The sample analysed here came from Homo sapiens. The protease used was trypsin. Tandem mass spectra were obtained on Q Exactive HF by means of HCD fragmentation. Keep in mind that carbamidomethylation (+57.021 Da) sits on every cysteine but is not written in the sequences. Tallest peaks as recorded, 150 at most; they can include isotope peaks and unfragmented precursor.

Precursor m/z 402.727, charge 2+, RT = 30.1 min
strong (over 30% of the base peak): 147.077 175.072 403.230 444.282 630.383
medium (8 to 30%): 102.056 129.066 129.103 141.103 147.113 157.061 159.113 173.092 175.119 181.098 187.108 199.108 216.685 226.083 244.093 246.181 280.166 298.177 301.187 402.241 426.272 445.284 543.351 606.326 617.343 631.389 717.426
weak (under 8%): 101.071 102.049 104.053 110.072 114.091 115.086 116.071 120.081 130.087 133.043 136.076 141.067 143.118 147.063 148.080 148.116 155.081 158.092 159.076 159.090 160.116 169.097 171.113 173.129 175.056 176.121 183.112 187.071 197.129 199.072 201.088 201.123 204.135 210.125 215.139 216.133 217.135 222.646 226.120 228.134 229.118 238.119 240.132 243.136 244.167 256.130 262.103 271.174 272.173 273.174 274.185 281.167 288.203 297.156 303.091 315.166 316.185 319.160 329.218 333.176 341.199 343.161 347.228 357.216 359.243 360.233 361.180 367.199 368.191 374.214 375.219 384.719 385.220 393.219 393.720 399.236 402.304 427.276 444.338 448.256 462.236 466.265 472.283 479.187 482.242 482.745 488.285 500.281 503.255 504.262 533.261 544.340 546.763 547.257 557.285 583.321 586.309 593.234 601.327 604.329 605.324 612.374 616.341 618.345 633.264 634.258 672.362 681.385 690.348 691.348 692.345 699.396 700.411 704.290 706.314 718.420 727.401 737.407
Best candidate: SSSVPTVK, probability 0.99
Chemical formula: C34H61N9O13; Calculated mass: 803.4389 Da; Matched intensity: 49%; Cleavages seen: 6 of 7; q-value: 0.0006; Precursor neutral mass: 803.439 Da; Cleavage: one end was not made by the enzyme
Identified fragments: y(4) 444.282 | a(2) 147.077 | y(6) 630.383 | b(2) 175.072 | internal SV-CO 159.113 | b(3)-H2O 244.093 | y(4) 13C 445.284 | y(1) 147.113 | y(4)-H2O 426.272 | y(5) 543.351 | internal VPT-H2O 280.166 | y(2) 246.181 | y(1)-H2O 129.103 | internal PT-H2O 181.098 | y(6) 13C 631.389 | internal PT 199.108 | b(2)-H2O 157.061 | internal SV 187.108 | internal VPT 298.177 | y(1)-NH3 130.087 | y(4) 2+ 222.646 | internal TV-CO 173.129 | y(3) 347.228 | internal SV-CO 13C 160.116 | internal PT-CO 171.113 | internal TV 201.123 | prec-H2O 2+ 393.720 | b(3) 262.103 | b(4)-H2O 343.161 | internal SV-H2O 169.097 | a(2) 13C 148.080 | internal VP 197.129 | y(4)-H2O 13C 427.276 | internal VPT-H2O 13C 281.167 | internal TV-H2O 183.112 | y(1) 13C 148.116 | y(3)-H2O 329.218 | y(6)-H2O 612.374